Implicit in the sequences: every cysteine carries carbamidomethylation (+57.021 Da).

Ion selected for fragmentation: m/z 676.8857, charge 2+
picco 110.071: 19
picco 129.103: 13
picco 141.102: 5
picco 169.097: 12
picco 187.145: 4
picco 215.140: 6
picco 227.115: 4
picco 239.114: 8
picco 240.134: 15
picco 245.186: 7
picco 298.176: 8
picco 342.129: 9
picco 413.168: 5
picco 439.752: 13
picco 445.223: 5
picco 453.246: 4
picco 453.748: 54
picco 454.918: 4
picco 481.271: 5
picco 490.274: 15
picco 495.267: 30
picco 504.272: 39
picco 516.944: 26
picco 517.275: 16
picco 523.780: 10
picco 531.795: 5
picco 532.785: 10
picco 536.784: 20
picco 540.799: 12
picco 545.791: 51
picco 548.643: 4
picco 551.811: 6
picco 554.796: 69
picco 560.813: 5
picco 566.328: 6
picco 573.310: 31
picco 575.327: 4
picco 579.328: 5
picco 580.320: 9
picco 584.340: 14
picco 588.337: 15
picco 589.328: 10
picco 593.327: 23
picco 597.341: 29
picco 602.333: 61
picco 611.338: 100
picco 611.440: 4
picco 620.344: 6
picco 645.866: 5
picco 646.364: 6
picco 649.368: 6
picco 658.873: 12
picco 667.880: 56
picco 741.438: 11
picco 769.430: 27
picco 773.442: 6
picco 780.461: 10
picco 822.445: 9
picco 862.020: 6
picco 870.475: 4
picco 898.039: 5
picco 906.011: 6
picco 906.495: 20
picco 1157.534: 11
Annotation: 611.34 is b11++; 554.80 is b10++; 602.33 is b11-H2O++; 667.88 is precursor-H2O++; 453.75 is b8++; 545.79 is b10-H2O++; 504.27 is b9++; 573.31 is b5+; 495.27 is b9-H2O++; 769.43 is b7+; 906.50 is b8+; 110.07 is imm. H; 584.34 is y5+; 741.44 is a7+; 780.46 is y7+; 239.11 is internal HT; 245.19 is y2+; 649.37 is internal PVHTTI; 566.33 is y5-H2O+; 215.14 is internal TI; 227.12 is b2-NH3+; 187.15 is internal TI-CO; 453.25 is internal HTTI
Plausible peptides: {"SRNSKPVHTTIL": "very strong"}
Modified residues: none | Molecular formula: C58H101N19O18 | Bond coverage: 6 of 11 | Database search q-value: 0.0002 | Stretches of unproven order: S1-K5, P6-V7

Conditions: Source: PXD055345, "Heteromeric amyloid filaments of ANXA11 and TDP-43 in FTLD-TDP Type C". Sample from Homo sapiens. Sample conditions: material: prefrontal cortex, sarkosyl-insoluble filament extract; clinical group: FTLD-TDP type C; extract: sarkosyl-insoluble, chymotrypsin digest; fraction: 4. Protein cleavage by chymotrypsin. The fragmentation method was HCD, and the measurements were made on Q Exactive Plus.